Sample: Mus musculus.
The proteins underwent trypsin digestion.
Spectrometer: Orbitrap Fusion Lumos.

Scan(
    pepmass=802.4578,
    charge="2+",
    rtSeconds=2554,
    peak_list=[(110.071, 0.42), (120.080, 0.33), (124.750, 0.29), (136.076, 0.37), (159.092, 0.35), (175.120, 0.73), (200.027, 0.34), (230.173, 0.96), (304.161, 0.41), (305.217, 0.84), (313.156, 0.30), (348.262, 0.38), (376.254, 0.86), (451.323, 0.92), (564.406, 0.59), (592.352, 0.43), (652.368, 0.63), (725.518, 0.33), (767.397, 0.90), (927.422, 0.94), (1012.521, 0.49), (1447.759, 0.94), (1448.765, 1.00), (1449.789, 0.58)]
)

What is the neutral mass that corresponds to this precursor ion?
1602.901 Da. Working: subtract the proton mass 1.00728 from the m/z, then multiply by 2.

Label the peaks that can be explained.
Imm-F: 120.080
whole tag: 305.217
a1+: 348.262
b1+: 376.254
y1+: 451.323
y2+: 564.406
b3+: 652.368
b4+: 767.397
b5+: 927.422

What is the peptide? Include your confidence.
[+304.2071]-AFEDC[+57.0215]ILK[+304.2071]
Conf.: very strong, 99%